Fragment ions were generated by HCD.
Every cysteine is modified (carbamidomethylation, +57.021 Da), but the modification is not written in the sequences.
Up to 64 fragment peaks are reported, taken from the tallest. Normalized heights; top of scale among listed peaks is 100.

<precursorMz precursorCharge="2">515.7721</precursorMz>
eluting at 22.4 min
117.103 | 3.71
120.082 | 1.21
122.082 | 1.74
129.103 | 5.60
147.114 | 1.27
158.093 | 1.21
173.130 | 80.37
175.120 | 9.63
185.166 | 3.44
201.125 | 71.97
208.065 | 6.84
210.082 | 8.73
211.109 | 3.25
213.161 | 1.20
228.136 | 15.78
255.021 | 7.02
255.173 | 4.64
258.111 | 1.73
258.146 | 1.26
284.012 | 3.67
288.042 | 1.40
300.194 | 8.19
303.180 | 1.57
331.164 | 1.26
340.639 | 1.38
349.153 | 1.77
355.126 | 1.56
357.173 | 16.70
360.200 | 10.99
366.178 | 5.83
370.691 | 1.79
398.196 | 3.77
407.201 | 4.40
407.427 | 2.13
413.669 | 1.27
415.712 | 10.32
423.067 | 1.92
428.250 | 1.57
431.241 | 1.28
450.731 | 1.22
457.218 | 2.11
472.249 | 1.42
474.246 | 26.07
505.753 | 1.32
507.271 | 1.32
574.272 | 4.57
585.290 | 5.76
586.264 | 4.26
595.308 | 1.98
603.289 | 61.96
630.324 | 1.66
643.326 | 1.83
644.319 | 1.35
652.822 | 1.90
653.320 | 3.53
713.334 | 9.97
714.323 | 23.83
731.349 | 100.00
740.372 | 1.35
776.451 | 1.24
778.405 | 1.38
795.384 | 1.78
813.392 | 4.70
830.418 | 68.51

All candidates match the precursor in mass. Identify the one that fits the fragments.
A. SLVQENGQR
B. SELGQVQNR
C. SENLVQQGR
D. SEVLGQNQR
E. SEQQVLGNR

Selected: A, SLVQENGQR.

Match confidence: high, 99%
Fragment matches: 158.09 is y1-NH3; 173.13 is a2; 175.12 is y1; 185.17 is internal LV-CO; 201.13 is b2; 213.16 is internal LV; 228.14 is internal VQ; 258.11 is internal QE; 300.19 is b3; 303.18 is y2; 357.17 is y6-H2O(2+); 360.20 is y3; 366.18 is y6(2+); 407.20 is y7-NH3(2+); 415.71 is y7(2+); 428.25 is b4; 457.22 is y4-NH3; 474.25 is y4; 586.26 is y5-NH3; 603.29 is y5; 713.33 is y6-H2O; 714.32 is y6-NH3; 731.35 is y6; 813.39 is y7-NH3; 830.42 is y7